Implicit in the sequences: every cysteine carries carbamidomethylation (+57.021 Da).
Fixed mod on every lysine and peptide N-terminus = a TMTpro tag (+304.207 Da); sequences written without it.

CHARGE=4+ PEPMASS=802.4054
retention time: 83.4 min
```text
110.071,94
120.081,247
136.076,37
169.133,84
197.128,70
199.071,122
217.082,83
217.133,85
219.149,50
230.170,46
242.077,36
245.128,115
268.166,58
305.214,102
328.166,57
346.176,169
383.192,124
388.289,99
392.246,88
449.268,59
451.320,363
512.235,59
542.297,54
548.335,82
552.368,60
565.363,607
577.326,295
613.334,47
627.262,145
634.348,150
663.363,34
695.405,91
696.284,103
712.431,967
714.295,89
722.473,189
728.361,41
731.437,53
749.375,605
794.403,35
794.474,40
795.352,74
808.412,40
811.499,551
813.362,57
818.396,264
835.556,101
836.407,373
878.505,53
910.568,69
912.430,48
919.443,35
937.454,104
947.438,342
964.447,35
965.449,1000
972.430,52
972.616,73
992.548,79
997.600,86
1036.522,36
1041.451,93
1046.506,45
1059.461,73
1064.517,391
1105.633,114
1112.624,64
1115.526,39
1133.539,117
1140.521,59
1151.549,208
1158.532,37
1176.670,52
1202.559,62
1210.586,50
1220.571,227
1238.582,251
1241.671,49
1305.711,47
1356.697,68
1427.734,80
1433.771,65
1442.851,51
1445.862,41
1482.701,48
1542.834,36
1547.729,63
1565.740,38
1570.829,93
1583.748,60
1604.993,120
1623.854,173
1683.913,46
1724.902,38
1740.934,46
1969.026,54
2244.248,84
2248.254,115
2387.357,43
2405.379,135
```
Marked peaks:
y1 +K 451.320
y2 +N 565.363
y3 +F 712.431
y4 +V 811.499
y5 +V 910.568
y6 +S 997.600
y7 +D 1112.624
y8 +E 1241.671
y9 +D 1356.697
y10 +A 1427.734
y12 +PV 1623.854
y13 +T 1724.902
y15 +PF 1969.026
b1 +S 392.246
b2 +G 449.268
b3 +Q 577.326
b4 +G 634.348
b5 +D 749.375
b6 +S 836.407
b7 +E 965.449
b8 +V 1064.517
b9 +S 1151.549
b10 +S 1238.582
b12 +PF 1482.701
b13 +T 1583.748
y2-NH3 548.335
y3-NH3 695.405
y4-NH3 794.474
b6-H2O 818.396
b7-H2O 947.438
b8-H2O 1046.506
b9-H2O 1133.539
b10-H2O 1220.571
b13-H2O 1565.740
a6 808.412
a7 937.454
a8 1036.522
a10 1210.586
int PV-CO 169.133
int PV 197.128
int SE-H2O 199.071
int SE 217.082
int PF-CO 217.133
int PF 245.128
int PVA 268.166
int PFT-H2O 328.166
int PFT 346.176
int PVAD 383.192
int PVADE 512.235
int PFTPV 542.297
int PFTPVA 613.334
int PVADED 627.262
immonium F 120.081
tag ion 305.214
Interpretation: SGQGDSEVSSPFTPVADEDSVVFNK
Confidence in the match: 0.99
PTMs: only the fixed ones | Chemical formula: C127[13C]14H218N30[15N]4O50 | Calculated monoisotopic mass: 3205.5912 Da | Precursor mass error: +0.4 ppm | Cleavages seen: 22 of 24 | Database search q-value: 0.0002 | Measured neutral mass: 3205.592 Da

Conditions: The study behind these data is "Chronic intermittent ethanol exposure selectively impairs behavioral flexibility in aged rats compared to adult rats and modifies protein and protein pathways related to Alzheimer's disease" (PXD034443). Sample species: Rattus norvegicus. Recorded for this sample: material: hippocampus; time: aged (70 weeks old at start); tmt mix: ethanol gavage and water gavage rats; fraction: 16. The protease here was trypsin. The instrument used was Q Exactive HF.